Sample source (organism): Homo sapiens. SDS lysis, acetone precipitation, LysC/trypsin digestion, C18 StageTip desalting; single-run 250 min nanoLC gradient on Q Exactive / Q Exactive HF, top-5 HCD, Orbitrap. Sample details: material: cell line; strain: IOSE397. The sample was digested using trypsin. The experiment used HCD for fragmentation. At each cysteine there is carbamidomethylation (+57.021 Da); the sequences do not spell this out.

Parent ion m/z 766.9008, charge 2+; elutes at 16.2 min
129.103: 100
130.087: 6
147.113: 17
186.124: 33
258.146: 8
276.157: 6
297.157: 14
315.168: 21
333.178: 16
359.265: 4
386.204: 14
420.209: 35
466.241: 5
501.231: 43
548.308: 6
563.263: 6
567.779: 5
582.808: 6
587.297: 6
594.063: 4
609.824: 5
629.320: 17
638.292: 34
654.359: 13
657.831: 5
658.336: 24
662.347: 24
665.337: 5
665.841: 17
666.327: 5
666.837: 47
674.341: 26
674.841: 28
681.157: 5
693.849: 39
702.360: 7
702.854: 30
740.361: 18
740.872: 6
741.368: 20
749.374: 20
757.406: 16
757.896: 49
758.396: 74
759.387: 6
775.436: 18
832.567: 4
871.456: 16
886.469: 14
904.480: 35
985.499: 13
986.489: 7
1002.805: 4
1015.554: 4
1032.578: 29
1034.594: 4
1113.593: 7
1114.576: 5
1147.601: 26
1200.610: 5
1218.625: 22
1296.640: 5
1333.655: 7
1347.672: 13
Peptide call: GKEADKEINKSGEK
Reliability: near certain, 99%
Modifications: none
Elemental formula: C63H109N19O25
Calculated monoisotopic mass: 1531.7842 Da
Precursor mass error: +1.9 ppm
Matched intensity: 71%
Observed mass: 1531.787 Da
Explained peaks:
y(1)	147.113
y(2)	276.157
y(3)	333.178
y(4)	420.209
y(5)	548.308
y(6)	662.347
y(7)	775.436
y(8)	904.480
y(9)	1032.578
y(10)	1147.601
y(11)	1218.625
y(11)++	609.824
y(12)	1347.672
y(12)++	674.341
b(2)	186.124
b(3)	315.168
b(4)	386.204
b(5)	501.231
b(6)	629.320
b(8)	871.456
b(9)	985.499
b(10)	1113.593
b(11)	1200.610
b(13)++	693.849
y(1)-H2O	129.103
y(1)-NH3	130.087
y(2)-H2O	258.146
y(8)-H2O	886.469
y(9)-NH3	1015.554
y(12)-H2O++	665.337
b(3)-H2O	297.157
b(7)-H2O	740.361
precursor-H2O++	757.896
precursor-NH3++	758.396
y(12)++ isotope	674.841